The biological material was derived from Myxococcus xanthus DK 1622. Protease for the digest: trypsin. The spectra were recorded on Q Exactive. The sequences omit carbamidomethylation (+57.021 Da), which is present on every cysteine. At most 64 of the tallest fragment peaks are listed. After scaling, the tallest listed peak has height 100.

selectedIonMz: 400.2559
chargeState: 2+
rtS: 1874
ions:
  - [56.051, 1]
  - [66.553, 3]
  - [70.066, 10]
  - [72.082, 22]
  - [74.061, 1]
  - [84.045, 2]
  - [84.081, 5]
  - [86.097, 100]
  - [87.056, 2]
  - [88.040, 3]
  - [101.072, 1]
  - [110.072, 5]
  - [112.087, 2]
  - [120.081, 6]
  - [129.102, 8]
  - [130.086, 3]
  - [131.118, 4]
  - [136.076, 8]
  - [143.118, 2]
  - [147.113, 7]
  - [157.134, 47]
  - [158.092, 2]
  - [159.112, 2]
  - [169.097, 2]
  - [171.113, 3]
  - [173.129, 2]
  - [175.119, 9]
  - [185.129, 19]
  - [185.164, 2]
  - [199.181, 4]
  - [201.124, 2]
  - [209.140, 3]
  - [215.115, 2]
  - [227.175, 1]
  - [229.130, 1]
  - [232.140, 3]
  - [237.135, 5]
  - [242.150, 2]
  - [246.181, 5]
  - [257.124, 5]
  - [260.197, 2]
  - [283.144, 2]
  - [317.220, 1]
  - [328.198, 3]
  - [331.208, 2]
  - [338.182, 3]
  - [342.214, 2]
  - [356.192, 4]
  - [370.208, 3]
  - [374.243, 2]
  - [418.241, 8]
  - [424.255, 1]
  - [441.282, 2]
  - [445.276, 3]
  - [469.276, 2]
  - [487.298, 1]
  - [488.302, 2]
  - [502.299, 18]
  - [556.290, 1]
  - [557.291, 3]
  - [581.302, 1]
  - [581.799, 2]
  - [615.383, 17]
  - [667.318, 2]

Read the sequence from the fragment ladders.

Precursor at m/z 400.2559 and 2+, hence neutral mass 798.497 Da.

y ladder, read from the C-terminal end, beginning with water plus a proton (19.018):
y1 147.113: +128.095 = K
y2 246.181: +99.068 = V
y3 317.220: +71.039 = A
y4 374.243: +57.023 = G
y5 445.276: +71.033 = A
y6 502.299: +57.023 = G
y7 615.383: +113.084 = L/I
Difference between MH+ and the last y ion: 184.12 = a gap consistent with A + L/I

What the steps support is [gap 184.12]LGAGAVK; they leave the rest open. Any L could be I.

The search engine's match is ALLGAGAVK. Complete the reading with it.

AL accounts for the 184.12 gap (calc. 184.121).
Calculated mass 798.496 Da; observed 798.497 Da.

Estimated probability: 0.99
Annotation: immonium V = 72.08, immonium K-NH3 = 84.08, immonium L/I = 86.10, y1-H2O = 129.10, y1-NH3 = 130.09, int LG-CO = 143.12, y1 = 147.11, a2 = 157.13, int LG = 171.11, b2 = 185.13, int LL-CO = 199.18, int LL = 227.18, int LGA = 242.15, y2 = 246.18, int GAGA = 257.12, y3 = 317.22, y4 = 374.24, y5 = 445.28, y6 = 502.30, y7 = 615.38